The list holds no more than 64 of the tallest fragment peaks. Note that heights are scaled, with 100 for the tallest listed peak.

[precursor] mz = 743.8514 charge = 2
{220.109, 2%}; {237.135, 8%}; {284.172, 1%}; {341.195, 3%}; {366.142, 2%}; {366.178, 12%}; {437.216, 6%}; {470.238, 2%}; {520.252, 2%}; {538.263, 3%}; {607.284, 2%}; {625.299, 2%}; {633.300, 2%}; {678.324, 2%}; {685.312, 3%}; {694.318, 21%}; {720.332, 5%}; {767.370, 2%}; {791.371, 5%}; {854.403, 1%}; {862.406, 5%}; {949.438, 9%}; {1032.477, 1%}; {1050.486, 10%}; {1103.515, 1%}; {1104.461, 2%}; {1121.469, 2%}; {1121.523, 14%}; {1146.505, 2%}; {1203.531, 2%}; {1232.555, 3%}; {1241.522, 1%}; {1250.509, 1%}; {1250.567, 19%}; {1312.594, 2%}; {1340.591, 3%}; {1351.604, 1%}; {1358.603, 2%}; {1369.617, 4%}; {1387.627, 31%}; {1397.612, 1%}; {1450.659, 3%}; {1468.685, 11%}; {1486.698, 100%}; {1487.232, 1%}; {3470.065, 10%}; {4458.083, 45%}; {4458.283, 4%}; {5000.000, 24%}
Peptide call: VHEATSAASYEGHK (0.99)
Mods: none
Theoretical neutral mass: 1485.6848 Da
Mass error: +2.3 ppm
Share of listed intensity explained: 72%
Precursor neutral mass: 1485.688 Da
Order not shown by the fragments: none
Ion assignments: b2 at 237.14; y2 at 284.17; y3 at 341.20; b3 at 366.18; b4 at 437.22; y4 at 470.24; b5-H2O at 520.25; b5 at 538.26; b6-H2O at 607.28; b6 at 625.30; y5 at 633.30; b7-H2O at 678.32; y13-H2O++ at 685.31; y13++ at 694.32; y6 at 720.33; b8 at 767.37; y7 at 791.37; b9 at 854.40; y8 at 862.41; y9 at 949.44; y10-H2O at 1032.48; y10 at 1050.49; y11-H2O at 1103.52; y11 at 1121.52; b11 at 1146.51; b12 at 1203.53; y12-H2O at 1232.56; y12 at 1250.57; a13 at 1312.59; b13 at 1340.59; y13-H2O at 1369.62; y13 at 1387.63; p at 1486.70

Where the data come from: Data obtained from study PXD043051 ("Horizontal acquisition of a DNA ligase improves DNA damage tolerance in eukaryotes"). In terms of species, the sample is from Adineta vaga. The digesting enzyme was trypsin. The instrument used was timsTOF Pro.